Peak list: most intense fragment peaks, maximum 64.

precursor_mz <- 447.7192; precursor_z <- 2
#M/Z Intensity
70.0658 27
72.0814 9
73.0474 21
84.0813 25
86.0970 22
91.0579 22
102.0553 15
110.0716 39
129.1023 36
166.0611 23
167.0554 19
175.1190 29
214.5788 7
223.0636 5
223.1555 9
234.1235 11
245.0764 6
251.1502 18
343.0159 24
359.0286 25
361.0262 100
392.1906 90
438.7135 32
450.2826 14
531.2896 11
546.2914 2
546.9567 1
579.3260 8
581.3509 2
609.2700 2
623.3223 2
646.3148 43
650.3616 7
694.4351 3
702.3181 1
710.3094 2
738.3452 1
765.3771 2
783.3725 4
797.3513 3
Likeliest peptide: EDAEKFR
Match confidence: 98%
PTMs: none
Chemical formula: C38H59N11O14
Explained intensity: 19%
Backbone bonds with an ion: 4 of 6
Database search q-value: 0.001
Species: Mus musculus
Precursor neutral mass: 893.424 Da
Order not fixed by the main ion series: E1-D2, K5-F6
Peak assignments: [(175.12, "y1"), (450.28, "y3"), (579.33, "y4"), (650.36, "y5"), (245.08, "b2"), (102.06, "a1"), (438.71, "precursor-H2O 2+"), (84.08, "imm K-NH3")]

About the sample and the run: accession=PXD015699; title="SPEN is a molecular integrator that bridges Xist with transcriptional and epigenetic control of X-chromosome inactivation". This one is from Mus musculus. Sample details: material: nuclear extract; extract: GFP-trap immunoprecipitate. The proteins were cleaved with trypsin. Note that the data were acquired on Q Exactive HF-X with HCD fragmentation.